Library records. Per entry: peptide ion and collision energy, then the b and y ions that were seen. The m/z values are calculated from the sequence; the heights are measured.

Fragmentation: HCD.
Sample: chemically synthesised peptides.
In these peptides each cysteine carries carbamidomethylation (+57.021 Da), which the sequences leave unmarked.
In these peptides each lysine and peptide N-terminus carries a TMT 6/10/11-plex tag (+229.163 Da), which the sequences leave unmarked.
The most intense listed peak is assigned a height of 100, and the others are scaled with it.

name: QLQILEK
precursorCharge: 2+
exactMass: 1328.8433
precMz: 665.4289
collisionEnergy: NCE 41
msms:
  358.229: 100  # b1
  376.276: 50  # y1
  471.313: 48  # b2
  505.318: 31  # y2
  599.371: 87  # b3
  618.402: 42  # y3
  712.456: 34  # b4
  731.486: 22  # y4
  825.540: 17  # b5
  859.545: 12  # y5
  954.582: 11  # b6
  972.629: 18  # y6

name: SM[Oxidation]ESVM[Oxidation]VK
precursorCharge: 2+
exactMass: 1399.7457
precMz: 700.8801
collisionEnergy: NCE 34
msms:
  317.202: 44  # b1
  376.276: 100  # y1
  464.238: 14  # b2
  475.344: 29  # y2
  593.280: 25  # b3
  622.380: 24  # y3
  680.312: 14  # b4
  721.448: 10  # y4
  779.381: 21  # b5
  808.480: 15  # y5
  926.416: 6  # b6
  937.523: 7  # y6
  1025.484: 8  # b7
  1084.558: 4  # y7

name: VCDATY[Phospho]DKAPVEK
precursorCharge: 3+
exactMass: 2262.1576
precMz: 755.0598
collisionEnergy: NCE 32
msms:
  329.239: 21  # b1
  351.223: 2  # y4++
  376.276: 21  # y1
  489.269: 6  # b2
  505.318: 12  # y2
  565.371: 100  # y6++
  604.296: 45  # b3
  622.884: 5  # y7++
  675.333: 4  # b4
  701.440: 53  # y4
  744.399: 4  # y8++
  746.351: 26  # b8++
  772.477: 12  # y5
  776.381: 3  # b5
  781.870: 49  # b9++
  794.923: 4  # y9++
  830.442: 40  # y10++
  879.931: 7  # b11++
  887.955: 5  # y11++
  944.452: 7  # b12++
  967.970: 10  # y12++
  1134.438: 22  # b7